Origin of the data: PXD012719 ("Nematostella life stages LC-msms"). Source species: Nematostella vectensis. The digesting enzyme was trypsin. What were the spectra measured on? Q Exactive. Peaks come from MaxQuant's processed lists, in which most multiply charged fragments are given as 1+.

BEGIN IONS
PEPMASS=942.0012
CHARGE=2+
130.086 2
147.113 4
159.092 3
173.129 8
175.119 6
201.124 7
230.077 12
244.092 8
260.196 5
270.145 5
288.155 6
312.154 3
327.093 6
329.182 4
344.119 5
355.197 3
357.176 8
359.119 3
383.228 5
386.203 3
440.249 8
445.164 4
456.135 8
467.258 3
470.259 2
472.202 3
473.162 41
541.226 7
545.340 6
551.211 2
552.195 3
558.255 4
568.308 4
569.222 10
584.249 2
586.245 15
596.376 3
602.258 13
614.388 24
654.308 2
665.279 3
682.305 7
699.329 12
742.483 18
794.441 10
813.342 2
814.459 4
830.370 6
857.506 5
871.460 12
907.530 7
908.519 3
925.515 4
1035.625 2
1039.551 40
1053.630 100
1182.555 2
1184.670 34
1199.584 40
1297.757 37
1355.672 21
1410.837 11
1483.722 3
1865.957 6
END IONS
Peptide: NDNEILMPVDKPSGIIK
Confidence: 0.99
Modified residues: none; Elemental formula: C82H139N21O27S; Error: +0.4 ppm; Matched intensity: 63%; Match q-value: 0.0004; Taxon: Nematostella vectensis; Observed mass: 1881.988 Da; Order not shown by the fragments: N1-D2, P8-V9, P12-I15
Peak assignments: 130.086 = y1-17; 147.113 = y1; 230.077 = b2; 244.092 = NE internal; 260.196 = y2; 312.154 = PVD internal; 327.093 = b3-17; 344.119 = b3; 355.197 = PSGI internal; 357.176 = NEI internal; 359.119 = DNE internal; 440.249 = PVDK internal; 445.164 = a4; 456.135 = b4-17; 470.259 = NEIL internal; 472.202 = DNEI internal; 473.162 = b4; 558.255 = a5; 569.222 = b5-17; 586.245 = b5; 596.376 = y6-18; 614.388 = y6; 682.305 = b6-17; 699.329 = b6; 742.483 = y7; 813.342 = b7-17; 830.370 = b7; 857.506 = y8; 1035.625 = y10-18; 1053.630 = y10; 1184.670 = y11; 1297.757 = y12; 1410.837 = y13